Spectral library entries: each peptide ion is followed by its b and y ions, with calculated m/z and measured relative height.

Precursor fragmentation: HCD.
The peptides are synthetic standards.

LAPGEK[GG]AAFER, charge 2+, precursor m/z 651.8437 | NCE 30
(1118.559, 6.0)[y9] (1021.506, 3.0)[y8] (964.485, 1.0)[y7]
(835.442, 2.0)[y6] (595.302, 5.0)[y10++] (593.304, 3.0)[y5]
(559.783, 100.0)[y9++] (522.267, 2.0)[y4] (511.257, 1.0)[y8++]
(451.230, 1.0)[y3] (185.128, 2.0)[b2] (175.119, 2.0)[y1]

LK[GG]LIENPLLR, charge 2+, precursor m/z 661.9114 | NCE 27
(1148.704, 3.0)[b9] (1035.620, 2.0)[b8] (967.594, 100.0)[y8]
(854.509, 46.0)[y7] (825.483, 4.0)[b6] (741.425, 33.0)[y6]
(711.440, 5.0)[b5] (612.383, 16.0)[y5] (605.369, 27.0)[y9++]
(582.397, 11.0)[b4] (498.340, 14.0)[y4] (469.313, 23.0)[b3]
(356.229, 33.0)[b2] (288.203, 3.0)[y2] (175.119, 6.0)[y1]

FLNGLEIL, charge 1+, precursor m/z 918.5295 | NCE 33
(787.435, 4.0)[b7] (674.351, 25.0)[b6] (545.308, 17.0)[b5]
(432.224, 100.0)[b4] (375.203, 30.0)[b3] (261.160, 66.0)[b2]
(245.186, 16.0)[y2] (132.102, 10.0)[y1]

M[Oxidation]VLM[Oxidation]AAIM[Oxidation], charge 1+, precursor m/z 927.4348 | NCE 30
(649.305, 100.0)[b6] (578.268, 47.0)[b5] (568.247, 37.0)[y5]
(507.231, 60.0)[b4] (360.195, 94.0)[b3] (279.137, 30.0)[y2]
(247.111, 38.0)[b2] (166.053, 38.0)[y1]

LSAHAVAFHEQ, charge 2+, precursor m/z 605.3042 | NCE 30
(1009.485, 7.0)[y9] (938.448, 16.0)[y8] (934.489, 18.0)[b9]
(801.389, 81.0)[y7] (797.430, 43.0)[b8] (730.352, 46.0)[y6]
(650.362, 23.0)[b7] (631.283, 37.0)[y5] (579.325, 25.0)[b6]
(560.246, 20.0)[y4] (548.762, 51.0)[y10++] (532.270, 74.0)[b10++]
(505.246, 35.0)[y9++] (480.257, 43.0)[b5] (469.728, 100.0)[y8++]
(467.748, 51.0)[b9++] (413.178, 46.0)[y3] (409.219, 35.0)[b4]
(276.119, 16.0)[y2] (201.123, 11.0)[b2] (147.076, 47.0)[y1]

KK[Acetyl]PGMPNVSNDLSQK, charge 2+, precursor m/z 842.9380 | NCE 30
(1386.668, 100.0)[y13] (1289.615, 3.0)[y12] (1232.594, 6.0)[y11]
(1210.589, 2.0)[b11] (1101.553, 42.0)[y10] (890.458, 2.0)[y8]
(791.389, 13.0)[y7] (778.891, 24.0)[y14++] (704.357, 2.0)[y6]
(693.838, 21.0)[y13++] (584.323, 7.0)[b5] (551.280, 4.0)[y10++]
(475.287, 8.0)[y4] (362.203, 12.0)[y3] (299.208, 68.0)[b2]
(275.171, 6.0)[y2] (147.113, 3.0)[y1]